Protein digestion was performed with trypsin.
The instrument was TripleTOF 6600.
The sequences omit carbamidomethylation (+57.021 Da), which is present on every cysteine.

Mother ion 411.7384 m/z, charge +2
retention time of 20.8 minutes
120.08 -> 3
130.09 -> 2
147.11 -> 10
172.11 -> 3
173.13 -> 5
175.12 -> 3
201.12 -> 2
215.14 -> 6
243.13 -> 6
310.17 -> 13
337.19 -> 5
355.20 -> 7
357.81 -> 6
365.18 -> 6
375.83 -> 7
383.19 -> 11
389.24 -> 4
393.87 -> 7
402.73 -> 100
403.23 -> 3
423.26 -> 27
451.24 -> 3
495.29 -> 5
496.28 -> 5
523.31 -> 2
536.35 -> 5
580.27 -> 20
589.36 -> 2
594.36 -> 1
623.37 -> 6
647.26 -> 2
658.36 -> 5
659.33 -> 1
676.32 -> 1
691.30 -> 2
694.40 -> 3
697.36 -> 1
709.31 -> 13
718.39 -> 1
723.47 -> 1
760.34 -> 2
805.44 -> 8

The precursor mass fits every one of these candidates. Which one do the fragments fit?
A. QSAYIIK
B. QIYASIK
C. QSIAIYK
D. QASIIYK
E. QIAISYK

QASIIYK, candidate D. Matching the b and y ions to the spectrum gives 3 for A, 2 for B, 4 for C, 6 for D and 3 for E.

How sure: near certain
Ion assignments:
130.09: y(1)-17
147.11: y(1)
172.11: a(2)
310.17: y(2)
383.19: b(4)-17
402.73: parent-18^2+
403.23: parent-17^2+
423.26: y(3)
495.29: b(5)-18
496.28: b(5)-17
536.35: y(4)
623.37: y(5)
658.36: b(6)-18
659.33: b(6)-17
694.40: y(6)